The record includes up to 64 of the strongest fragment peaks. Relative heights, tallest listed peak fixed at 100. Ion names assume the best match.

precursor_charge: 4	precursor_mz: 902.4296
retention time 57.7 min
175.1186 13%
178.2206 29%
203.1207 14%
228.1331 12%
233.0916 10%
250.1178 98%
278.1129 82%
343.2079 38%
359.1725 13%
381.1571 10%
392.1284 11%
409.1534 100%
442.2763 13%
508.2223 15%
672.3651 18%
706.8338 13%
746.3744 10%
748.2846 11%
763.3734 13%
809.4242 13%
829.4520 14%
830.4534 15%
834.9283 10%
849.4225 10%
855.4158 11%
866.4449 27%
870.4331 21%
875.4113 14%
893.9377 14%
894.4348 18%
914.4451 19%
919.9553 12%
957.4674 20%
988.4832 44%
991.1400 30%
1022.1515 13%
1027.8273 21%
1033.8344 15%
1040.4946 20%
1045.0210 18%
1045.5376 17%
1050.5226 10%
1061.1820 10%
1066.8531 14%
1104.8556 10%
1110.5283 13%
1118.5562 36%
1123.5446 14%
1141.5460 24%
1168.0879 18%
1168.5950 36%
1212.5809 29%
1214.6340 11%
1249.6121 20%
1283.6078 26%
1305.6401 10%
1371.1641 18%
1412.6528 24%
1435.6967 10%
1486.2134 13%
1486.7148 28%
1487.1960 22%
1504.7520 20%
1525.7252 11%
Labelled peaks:
  175.12 y1+
  228.13 internal VQ
  250.12 a2+
  278.11 b2+
  343.21 y3+
  359.17 internal MVQ
  381.16 a3+
  392.13 b3-NH3+
  409.15 b3+
  442.28 y4+
  508.22 b4+
  672.37 y6+
  706.83 y13++
  763.37 y14++
  809.42 y7+
  849.42 y8-NH3+
  866.44 y8+
  914.45 y24+++
  919.96 y17++
  957.47 y25+++
  988.48 y18++
  991.14 y26+++
  1033.83 y27+++
  1040.49 y9+
  1045.02 y19++
  1066.85 y28+++
  1110.53 y29+++
  1118.56 y20++
  1123.54 y10-H2O+
  1141.55 y10+
  1168.09 y21++
  1168.60 y21++ isotope
  1212.58 y11+
  1249.61 y22++
  1283.61 y12+
  1371.16 y24++
  1412.65 y13+
  1435.70 y25++
  1486.21 y26++
  1486.71 y26++ isotope
  1525.73 y14+
Possible peptides:
#1 NYMVQTEDQYVFIHEALLEAATC[Propionamide]GHTEVPAR (prob. 90%)
Modified residues: propionamide on C23
Precursor error: -0.7 ppm
Bond coverage: 24 of 30
From protein: Receptor-type tyrosine-protein phosphatase F (PTPRF, P10586)
Species: Homo sapiens
Observed mass: 3605.689 Da
Order not shown by the fragments: N1-Y2, D8-Q9, E15-L17, T26-E27, P29-A30

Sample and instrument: Sample origin: Homo sapiens. The sample: strain: HEK-293T; material: cells; genotype: Flag-CDK4 overexpression; treatment: anti-Flag immunoprecipitation; time: 48 h after transfection; extract: Flag M2-agarose pull-down, SDS-PAGE. Digestion enzyme: trypsin. How were the spectra acquired? On Orbitrap Fusion Lumos, using HCD.